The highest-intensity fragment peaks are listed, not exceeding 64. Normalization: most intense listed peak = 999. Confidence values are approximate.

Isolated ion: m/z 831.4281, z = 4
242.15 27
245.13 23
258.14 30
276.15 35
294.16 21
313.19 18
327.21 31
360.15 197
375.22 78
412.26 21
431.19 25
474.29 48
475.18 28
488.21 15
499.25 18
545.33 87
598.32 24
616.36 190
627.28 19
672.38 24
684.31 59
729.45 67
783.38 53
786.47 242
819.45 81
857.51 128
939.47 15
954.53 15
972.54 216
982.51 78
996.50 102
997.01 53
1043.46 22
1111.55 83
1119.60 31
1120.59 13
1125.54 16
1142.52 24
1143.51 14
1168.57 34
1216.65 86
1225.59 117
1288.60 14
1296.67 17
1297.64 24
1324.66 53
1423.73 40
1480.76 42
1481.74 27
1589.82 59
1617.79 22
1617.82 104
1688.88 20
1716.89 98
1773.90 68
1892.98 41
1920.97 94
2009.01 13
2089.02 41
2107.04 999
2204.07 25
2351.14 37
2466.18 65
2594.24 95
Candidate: GIRPFTFYEGGVVGHVGFADPFDAGLAAVVEK
How sure: 99%
Competing matches: none
Mods: none
Molecular formula: C156H228N38O43
Mass error: +0.3 ppm
Explained intensity: 91%
Bond coverage: 26 of 31
Protein match: S-methyl-5'-thioadenosine phosphorylase (SMACR_06132, A0A8S8ZEG2)
Position in protein: 121-152
Taxon: Sordaria macrospora
Neutral mass: 3321.683 Da
Marked peaks: internal AGL (242.15); internal PF (245.13); y2-H2O (258.14); y2 (276.15); internal VGH (294.16); internal GGVV (313.19); b3 (327.21); internal DPF (360.15); y3 (375.22); internal FADP (431.19); y4 (474.29); internal DPFD (475.18); internal PFDAG (488.21); y5 (545.33); y6 (616.36); b6 (672.38); y7 (729.45); y8 (786.47); b7 (819.45); y9 (857.51); y10-H2O (954.53); y10 (972.54); b8 (982.51); b19 2+ (996.50); b9 (1111.55); y11 (1119.60); b10 (1168.57); y12 (1216.65); b11 (1225.59); a12 (1296.67); b25 2+ (1297.64); b12 (1324.66); b13 (1423.73); b14 (1480.76); a15 (1589.82); b15 (1617.82); a16 (1688.88); b16 (1716.89); b17 (1773.90); a18 (1892.98); b18 (1920.97); b20-H2O (2089.02); b20 (2107.04); b21 (2204.07); b22 (2351.14); b23 (2466.18); b25 (2594.24)

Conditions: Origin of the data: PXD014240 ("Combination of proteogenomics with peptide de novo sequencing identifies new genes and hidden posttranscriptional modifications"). The sample was obtained from Sordaria macrospora. Sample conditions: strain: R19027 (wild type); genotype: wild type; genome: PRJNA391581; material: mycelium; time: 7 days; medium: BMM liquid medium; method: trypsin digestion, pH 8. The peptides result from digestion with trypsin.